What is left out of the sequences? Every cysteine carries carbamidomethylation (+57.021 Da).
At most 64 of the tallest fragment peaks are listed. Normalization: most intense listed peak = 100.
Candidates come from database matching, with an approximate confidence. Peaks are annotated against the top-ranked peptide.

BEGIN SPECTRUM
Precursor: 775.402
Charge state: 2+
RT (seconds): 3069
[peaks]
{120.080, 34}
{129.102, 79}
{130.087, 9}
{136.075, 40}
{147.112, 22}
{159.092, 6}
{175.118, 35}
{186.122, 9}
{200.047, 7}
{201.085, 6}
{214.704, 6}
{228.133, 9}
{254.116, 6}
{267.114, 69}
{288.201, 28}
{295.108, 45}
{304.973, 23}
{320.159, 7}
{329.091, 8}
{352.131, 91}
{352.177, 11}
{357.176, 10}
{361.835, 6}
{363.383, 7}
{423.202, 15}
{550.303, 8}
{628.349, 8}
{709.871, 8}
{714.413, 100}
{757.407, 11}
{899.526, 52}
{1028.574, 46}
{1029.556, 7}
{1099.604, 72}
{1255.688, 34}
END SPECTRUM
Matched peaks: 175.118: y1 +R | 288.201: y2 +L | 714.413: y6 | 899.526: y8 +GK | 1028.574: y9 +E | 1099.604: y10 +A | 550.303: y10²⁺ | 1255.688: y12 +GV | 628.349: y12²⁺ | 295.108: b2 +MY | 352.131: b3 +G | 267.114: a2 | 186.122: internal GK | 201.085: internal AE | 228.133: internal GVA | 320.159: internal YGV | 357.176: internal GVAE | 136.075: imm Y
Peptide call: MYGVAEGKPLSELR [0.99]
Modified residues: none
Chemical formula: C68H112N18O21S
Share of listed intensity explained: 72%
From protein: Fructose-2,6-bisphosphatase TIGAR (Tigar, Q8BZA9)
Location: 91-104
Protein's organism: Mus musculus
Observed mass: 1548.789 Da
Order taken from the database: M1-Y2, G7-K8, P9-E12

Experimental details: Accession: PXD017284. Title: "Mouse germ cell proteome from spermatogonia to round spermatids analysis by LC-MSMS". In terms of species, the sample is from Mus musculus. Experimental condition: material: male germ cells; fraction: fraction 3. Enzymatic digestion was performed using trypsin. For these measurements the instrument was Q Exactive HF and fragmentation was done by HCD.